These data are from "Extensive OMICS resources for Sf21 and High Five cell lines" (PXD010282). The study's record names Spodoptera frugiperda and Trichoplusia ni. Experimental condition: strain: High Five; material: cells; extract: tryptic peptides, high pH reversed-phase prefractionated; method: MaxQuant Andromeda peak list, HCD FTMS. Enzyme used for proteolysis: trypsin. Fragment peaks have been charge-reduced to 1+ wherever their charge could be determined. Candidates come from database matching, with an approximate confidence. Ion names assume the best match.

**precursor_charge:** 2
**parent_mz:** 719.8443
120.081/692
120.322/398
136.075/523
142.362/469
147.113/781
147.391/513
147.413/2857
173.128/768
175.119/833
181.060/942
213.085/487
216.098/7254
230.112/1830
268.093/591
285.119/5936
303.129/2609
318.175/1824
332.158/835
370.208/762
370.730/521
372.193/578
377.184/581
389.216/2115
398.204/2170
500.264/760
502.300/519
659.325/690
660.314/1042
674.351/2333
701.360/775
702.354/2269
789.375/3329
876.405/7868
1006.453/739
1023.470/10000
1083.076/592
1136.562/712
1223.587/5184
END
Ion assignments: 147.11: y1, 318.18: y3, 389.22: y4, 502.30: y5, 674.35: y7, 789.38: y8, 876.41: y9, 1023.47: y10, 1136.56: y11, 1223.59: y12, 216.10: b2, 303.13: b3, 372.19: y4-NH3, 1006.45: y10-NH3, 285.12: b3-H2O, 398.20: b4-H2O, 120.08: imm. F
Top candidate: SQSIFSN[+0.9840]GDIAGNK (0.99)
Modified residues: deamidation on N7 | Elemental formula: C60H95N17O24 | Share of listed intensity explained: 74% | Cleavages seen: 10 of 13 | Taxon: Trichoplusia ni | Observed mass: 1437.674 Da | Order not fixed by the main ion series: S1-Q2, G8-D9, G12-N13